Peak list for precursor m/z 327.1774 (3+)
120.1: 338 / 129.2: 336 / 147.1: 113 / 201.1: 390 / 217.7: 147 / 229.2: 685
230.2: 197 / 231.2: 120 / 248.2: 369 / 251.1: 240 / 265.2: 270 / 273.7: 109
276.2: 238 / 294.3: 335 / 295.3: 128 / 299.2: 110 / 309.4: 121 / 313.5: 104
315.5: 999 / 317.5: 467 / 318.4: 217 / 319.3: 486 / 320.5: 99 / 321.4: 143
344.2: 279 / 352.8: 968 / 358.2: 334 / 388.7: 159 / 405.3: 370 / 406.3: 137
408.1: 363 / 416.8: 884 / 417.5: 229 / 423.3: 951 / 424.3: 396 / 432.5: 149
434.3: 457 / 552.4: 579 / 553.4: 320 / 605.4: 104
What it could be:
1. FKVGNDATK, probability 99%
Mods: none
Theoretical neutral mass: 978.5134 Da
Share of listed intensity explained: 38%
Backbone bonds with an ion: 8 of 8
From protein: Histone H1.2 (CGI_10024853, K1QQV0)
Protein's organism: Magallana gigas
Observed mass: 978.510 Da
Peaks accounted for: 147.1 is y1, 248.2 is y2, 319.3 is y3, 434.3 is y4, 217.7 is y4(2+), 605.4 is y6, 352.8 is y7(2+), 416.8 is y8(2+), 276.2 is b2, 432.5 is b4, 273.7 is b5(2+), 417.5 is b8(2+), 129.2 is y1-H2O, 321.4 is prec-H2O(3+), 120.1 is imm F

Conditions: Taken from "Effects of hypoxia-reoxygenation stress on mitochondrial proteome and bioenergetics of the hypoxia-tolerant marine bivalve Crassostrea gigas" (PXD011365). Sample source (organism): Magallana gigas. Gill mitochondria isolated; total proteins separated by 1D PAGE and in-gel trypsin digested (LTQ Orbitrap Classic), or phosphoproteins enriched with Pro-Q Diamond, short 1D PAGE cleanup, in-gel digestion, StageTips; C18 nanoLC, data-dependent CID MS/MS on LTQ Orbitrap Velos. Sample conditions: material: gill mitochondria. Proteins were digested with trypsin. The fragments were produced by CID. Low-resolution MS/MS; allow 0.5 m/z on fragment masses.